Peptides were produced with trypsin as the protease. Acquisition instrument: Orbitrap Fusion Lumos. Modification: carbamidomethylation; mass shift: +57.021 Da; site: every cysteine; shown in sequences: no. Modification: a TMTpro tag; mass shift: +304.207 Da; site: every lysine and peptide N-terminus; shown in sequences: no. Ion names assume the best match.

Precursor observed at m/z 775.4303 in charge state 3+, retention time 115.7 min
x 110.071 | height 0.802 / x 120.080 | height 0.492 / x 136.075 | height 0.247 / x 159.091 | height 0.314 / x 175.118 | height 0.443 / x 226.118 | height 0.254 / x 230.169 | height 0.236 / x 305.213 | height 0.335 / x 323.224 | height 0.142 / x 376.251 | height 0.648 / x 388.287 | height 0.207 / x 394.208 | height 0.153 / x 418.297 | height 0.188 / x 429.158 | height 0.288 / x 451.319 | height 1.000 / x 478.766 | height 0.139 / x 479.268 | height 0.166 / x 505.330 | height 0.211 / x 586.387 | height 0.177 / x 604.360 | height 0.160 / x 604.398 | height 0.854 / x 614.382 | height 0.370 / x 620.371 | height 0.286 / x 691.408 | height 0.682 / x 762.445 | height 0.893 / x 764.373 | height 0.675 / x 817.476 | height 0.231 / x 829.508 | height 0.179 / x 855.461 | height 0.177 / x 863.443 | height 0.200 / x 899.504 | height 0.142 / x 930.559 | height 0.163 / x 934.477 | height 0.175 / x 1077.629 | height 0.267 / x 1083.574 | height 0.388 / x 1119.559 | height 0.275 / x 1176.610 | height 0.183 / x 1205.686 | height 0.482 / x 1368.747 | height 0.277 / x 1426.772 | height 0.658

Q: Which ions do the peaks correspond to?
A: 110.071 = Imm-H; 120.080 = Imm-F; 136.075 = Imm-Y; 175.118 = y1; 305.213 = whole tag; 376.251 = b1; 478.766 = b7++; 479.268 = b7++ isotope; 620.371 = b3; 691.408 = b4; 762.445 = b5; 817.476 = y7; 899.504 = b6; 930.559 = y8; 1077.629 = y9; 1176.610 = b9; 1205.686 = y11; 1368.747 = y12

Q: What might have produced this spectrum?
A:
  APFAAHGYGAFLTLSILDR (confidence 0.99)

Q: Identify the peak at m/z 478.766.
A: The peak at m/z 478.766 comes from b7++, that is, the first 7 residues (APFAAHG), charge 2+.

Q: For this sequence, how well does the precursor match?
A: Calc. m/z 775.4289, error +1.8 ppm.

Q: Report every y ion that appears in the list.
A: y1, y7, y8, y9, y11 and y12.